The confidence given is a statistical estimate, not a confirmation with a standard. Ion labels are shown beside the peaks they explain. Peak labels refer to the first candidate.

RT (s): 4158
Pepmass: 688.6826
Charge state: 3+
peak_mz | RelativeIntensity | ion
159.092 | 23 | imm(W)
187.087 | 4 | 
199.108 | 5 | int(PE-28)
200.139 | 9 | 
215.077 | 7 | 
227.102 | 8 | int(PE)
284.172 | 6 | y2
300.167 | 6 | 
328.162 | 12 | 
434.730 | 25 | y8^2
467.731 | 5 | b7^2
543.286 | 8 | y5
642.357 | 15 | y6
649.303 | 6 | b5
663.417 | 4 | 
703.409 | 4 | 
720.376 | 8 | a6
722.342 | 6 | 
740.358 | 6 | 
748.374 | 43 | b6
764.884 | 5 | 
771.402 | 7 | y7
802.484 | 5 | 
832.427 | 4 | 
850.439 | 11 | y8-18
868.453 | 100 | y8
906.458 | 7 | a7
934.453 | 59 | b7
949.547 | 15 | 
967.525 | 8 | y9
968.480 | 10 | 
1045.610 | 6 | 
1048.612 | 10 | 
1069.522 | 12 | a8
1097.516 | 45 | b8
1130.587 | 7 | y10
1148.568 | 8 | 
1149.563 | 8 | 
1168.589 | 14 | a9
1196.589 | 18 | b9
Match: [+43.0058]-NRTFSVWYVPEVTGTHK
Match probability: 0.99
Lower-ranked matches: nothing close
Molecular formula: C94H138N26O27 | Theoretical neutral mass: 2063.0225 Da | Mass error: +1.7 ppm | Protein: Filamin-A (FLNA, P21333) | Location: 339-355 | Taxon: Homo sapiens | Observed mass: 2063.026 Da | Order not shown by the fragments: N1-S5, T13-T15, H16-K17

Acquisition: Species: Homo sapiens. Digestion: trypsin. Fragmentation was done with HCD.